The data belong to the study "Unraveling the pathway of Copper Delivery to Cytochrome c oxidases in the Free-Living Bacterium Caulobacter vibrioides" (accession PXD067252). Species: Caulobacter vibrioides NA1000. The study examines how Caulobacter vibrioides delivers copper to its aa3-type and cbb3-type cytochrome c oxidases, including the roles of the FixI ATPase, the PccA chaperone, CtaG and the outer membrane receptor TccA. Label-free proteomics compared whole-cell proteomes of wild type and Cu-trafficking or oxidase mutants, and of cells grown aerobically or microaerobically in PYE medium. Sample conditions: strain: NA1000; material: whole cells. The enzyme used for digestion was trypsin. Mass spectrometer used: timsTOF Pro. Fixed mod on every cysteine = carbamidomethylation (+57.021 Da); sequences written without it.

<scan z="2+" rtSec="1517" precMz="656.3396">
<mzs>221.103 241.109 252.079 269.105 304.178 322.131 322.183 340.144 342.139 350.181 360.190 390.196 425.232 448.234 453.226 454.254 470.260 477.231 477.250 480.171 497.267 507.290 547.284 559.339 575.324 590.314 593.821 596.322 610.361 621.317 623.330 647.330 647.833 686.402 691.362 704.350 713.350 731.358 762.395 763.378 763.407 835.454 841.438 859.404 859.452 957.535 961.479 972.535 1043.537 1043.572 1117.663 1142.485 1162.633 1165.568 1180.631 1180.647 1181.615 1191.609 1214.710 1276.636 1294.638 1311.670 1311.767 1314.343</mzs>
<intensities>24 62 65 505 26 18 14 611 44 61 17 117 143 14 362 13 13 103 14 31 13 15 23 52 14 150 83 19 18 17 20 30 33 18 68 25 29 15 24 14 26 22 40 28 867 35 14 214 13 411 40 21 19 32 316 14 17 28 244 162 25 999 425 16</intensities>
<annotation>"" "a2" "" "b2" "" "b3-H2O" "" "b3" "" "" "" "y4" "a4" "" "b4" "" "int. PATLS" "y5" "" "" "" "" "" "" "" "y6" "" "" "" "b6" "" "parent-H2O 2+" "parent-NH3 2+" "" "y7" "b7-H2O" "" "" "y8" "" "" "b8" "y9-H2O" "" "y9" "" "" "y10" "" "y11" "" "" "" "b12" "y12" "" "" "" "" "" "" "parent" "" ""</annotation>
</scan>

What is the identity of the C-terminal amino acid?
Lysine (K)

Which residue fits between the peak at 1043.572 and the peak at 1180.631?
Taking the difference yields 137.059, in agreement with histidine (H), residue mass 137.059.

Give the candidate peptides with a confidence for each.
MHALPATLSGGEK
How sure: secure

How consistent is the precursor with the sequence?
Error in ppm: -0.5 (calculated m/z 656.3399).